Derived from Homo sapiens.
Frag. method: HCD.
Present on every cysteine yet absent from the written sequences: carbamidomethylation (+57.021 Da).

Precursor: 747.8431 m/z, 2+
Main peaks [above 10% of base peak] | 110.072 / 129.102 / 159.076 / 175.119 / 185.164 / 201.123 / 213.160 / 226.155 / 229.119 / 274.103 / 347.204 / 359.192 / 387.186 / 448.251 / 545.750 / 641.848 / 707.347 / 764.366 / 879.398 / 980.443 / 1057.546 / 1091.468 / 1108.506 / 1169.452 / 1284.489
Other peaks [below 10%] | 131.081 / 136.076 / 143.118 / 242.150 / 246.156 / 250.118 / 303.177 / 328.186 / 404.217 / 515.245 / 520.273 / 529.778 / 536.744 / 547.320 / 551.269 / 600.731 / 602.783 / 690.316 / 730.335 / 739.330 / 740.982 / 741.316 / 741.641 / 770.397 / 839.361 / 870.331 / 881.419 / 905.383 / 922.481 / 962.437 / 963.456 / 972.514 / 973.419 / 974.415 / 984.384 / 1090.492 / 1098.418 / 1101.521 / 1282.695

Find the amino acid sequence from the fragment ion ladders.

The precursor sits at m/z 747.8431 with charge 2+, so the neutral mass is 1493.672 Da.

y series, C-terminal end first, starting from the mass of water plus a proton (19.018):
y1 175.119: +156.101 = R
y2 246.156: +71.037 = A
y3 347.204: +101.048 = T
y4 448.251: +101.047 = T
y5 547.320: +99.069 = V
y6 707.347: +160.027 = C(+57.02)
y7 764.366: +57.019 = G
y8 879.398: +115.032 = possibly D
y9 980.443: +101.045 = T
y10 1108.506: +128.063 = Q
Intact peptide (MH+) less the final y ion: 386.17 = an open gap

b series, N-terminal end first, starting from the mass of a proton (1.007):
b2 159.076: +158.069 = a gap that may be A + S, or G + T (this step gives no order)
b3 274.103: +115.027 = D
b4 387.186: +113.083 = L/I
b5 515.245: +128.059 = Q

These singly charged ions give only part of the sequence: <158.069>DLQT<115.032>GCVTTAR. L stands for leucine or isoleucine, which have the same mass.

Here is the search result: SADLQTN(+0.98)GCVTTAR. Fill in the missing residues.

158.069 = SA (calculated 158.069)
115.032 = N(+0.98) (calculated 115.027)
The whole peptide comes to 1493.678 Da, against 1493.672 measured.

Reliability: almost certain
Peak assignments: a2 = 131.081, b2 = 159.076, y1 = 175.119, internal VT = 201.123, internal DL = 229.119, internal LQ = 242.150, y2 = 246.156, b3 = 274.103, y3 = 347.204, a4 = 359.192, b4 = 387.186, y4 = 448.251, b5 = 515.245, y10-H2O(2+) = 545.750, y5 = 547.320, y11-NH3(2+) = 602.783, y6-NH3 = 690.316, y6 = 707.347, prec-NH3(2+) = 739.330, y7 = 764.366, y8 = 879.398, y9-H2O = 962.437, y9 = 980.443, y10-H2O = 1090.492, y10-NH3 = 1091.468, y10 = 1108.506